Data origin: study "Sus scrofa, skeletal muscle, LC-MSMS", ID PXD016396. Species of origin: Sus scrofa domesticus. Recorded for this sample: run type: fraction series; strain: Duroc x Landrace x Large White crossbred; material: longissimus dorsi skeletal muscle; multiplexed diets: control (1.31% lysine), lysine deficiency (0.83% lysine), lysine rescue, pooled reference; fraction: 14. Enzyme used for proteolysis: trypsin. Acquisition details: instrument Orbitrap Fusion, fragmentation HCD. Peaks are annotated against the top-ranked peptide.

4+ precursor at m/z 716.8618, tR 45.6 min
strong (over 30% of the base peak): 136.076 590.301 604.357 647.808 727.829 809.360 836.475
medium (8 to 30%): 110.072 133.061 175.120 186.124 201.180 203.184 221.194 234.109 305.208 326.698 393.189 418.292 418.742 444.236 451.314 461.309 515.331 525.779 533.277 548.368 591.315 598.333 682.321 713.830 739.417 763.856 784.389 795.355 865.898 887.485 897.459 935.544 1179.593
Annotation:
* 175.120 = y1 +R
* 515.331 = y5
* 326.698 = y6^2 +H
* 739.417 = y7 +S
* 836.475 = y8 +P
* 418.742 = y8^2
* 935.544 = y9 +V
* 461.309 = b1 +[iTRAQ8plex]-R
* 887.485 = b5
* 525.779 = b6^2 +Y
* 1179.593 = b7 +E
* 590.301 = b7^2
* 647.808 = b8^2 +N[Deamidated]
* 727.829 = b9^2 +C[Carbamidomethyl]
* 809.360 = b10^2 +Y
* 865.898 = b11^2 +L
* 897.459 = b21^3
* 393.189 = int PSHA
* 110.072 = imm(H)
* 136.076 = imm(Y)
Sequence: [iTRAQ8plex]-RPVDDYEN[Deamidated]C[Carbamidomethyl]YLAQVPSHAVVAR [99%]
Modifications: an iTRAQ 8-plex tag on the N-terminus, deamidation on N8 and carbamidomethylation on C9 | Mass error: -1.7 ppm | Bonds covered: 14 of 21 | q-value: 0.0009 | Neutral mass: 2863.418 Da | Residues whose order the peaks leave open: P2-D5, A12-Q13, A18-A21